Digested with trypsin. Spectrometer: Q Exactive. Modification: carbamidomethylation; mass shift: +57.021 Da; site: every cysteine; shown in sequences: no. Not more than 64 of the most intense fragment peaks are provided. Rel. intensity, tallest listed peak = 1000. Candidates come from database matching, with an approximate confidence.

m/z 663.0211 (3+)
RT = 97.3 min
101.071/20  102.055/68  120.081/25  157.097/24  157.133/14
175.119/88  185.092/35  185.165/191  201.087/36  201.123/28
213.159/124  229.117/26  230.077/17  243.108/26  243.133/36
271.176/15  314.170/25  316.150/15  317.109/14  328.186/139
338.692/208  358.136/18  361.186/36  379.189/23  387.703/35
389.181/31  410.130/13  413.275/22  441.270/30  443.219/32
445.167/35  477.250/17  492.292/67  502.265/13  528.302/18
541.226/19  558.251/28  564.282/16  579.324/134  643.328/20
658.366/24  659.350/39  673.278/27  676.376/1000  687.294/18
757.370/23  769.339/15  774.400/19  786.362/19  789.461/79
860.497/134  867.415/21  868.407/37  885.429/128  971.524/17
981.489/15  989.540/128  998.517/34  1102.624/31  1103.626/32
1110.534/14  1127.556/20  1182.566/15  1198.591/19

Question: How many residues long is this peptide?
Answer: A total of 18 residues.

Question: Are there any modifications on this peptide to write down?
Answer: No reportable modification.

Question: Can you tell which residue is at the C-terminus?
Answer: R, arginine.

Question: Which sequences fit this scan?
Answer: VLDLSDNQLEALPSGFLR 0.99

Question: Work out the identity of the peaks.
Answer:
Q immonium	101.071
E immonium	102.055
F immonium	120.081
int(PS-CO)	157.097
y1	175.119
int(PS)	185.092
a2	185.165
int(EA)	201.087
int(LS)	201.123
b2	213.159
int(LD)	229.117
int(DN)	230.077
int(NQ)	243.108
int(LE)	243.133
y2-NH3	271.176
int(LEA)	314.170
int(DLS)	316.150
int(SDN)	317.109
b3	328.186
y6^2+	338.692
int(DNQ)	358.136
int(PSGF)	389.181
a4	413.275
b4	441.270
int(SDNQ)	445.167
y4	492.292
int(PSGFL)	502.265
b5	528.302
y5	579.324
b6	643.328
y6-H2O	658.366
y6-NH3	659.350
y6	676.376
b7	757.370
y7	789.461
y8	860.497
b8-H2O	867.415
b8-NH3	868.407
b8	885.429
y9-H2O	971.524
b9-NH3	981.489
y9	989.540
b9	998.517
y10	1102.624
y10 13C	1103.626
b10-NH3	1110.534
b10	1127.556
b11	1198.591

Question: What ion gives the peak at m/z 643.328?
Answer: That peak, m/z 643.328, is b6: the first 6 residues (VLDLSD), charge 1+.

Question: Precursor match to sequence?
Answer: The deviation from the calculated m/z of 663.0213 is -0.4 ppm.